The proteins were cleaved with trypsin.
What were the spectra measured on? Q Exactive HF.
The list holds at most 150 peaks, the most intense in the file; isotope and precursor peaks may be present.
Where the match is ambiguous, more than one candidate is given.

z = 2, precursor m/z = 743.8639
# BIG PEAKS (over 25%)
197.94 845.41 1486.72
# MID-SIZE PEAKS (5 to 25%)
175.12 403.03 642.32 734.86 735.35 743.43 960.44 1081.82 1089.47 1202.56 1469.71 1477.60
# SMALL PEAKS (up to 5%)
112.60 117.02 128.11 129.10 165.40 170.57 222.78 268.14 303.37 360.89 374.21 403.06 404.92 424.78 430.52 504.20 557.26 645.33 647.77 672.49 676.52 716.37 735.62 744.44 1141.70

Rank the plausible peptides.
{"QRIEDEAAAEQAR": "99%"}

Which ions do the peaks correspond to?
parent+: 1486.72
y8+: 845.41
b5+: 642.32
y11+: 1202.56
parent-NH3++: 735.35
y9+: 960.44
parent-H2O++: 734.86
y10+: 1089.47
y1+: 175.12
y3+: 374.21
y7+: 716.37
y6+: 645.33
b10++: 557.26
b2-NH3+: 268.14

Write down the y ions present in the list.
y1, y3, y6, y7, y8, y9, y10 and y11.

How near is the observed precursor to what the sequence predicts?
Calculation gives m/z 743.8659, hence an error of -2.6 ppm.

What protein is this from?
Major vault protein (A0A5K4F4G0), residues 690 to 702; it is shared, with other genes numbering 1.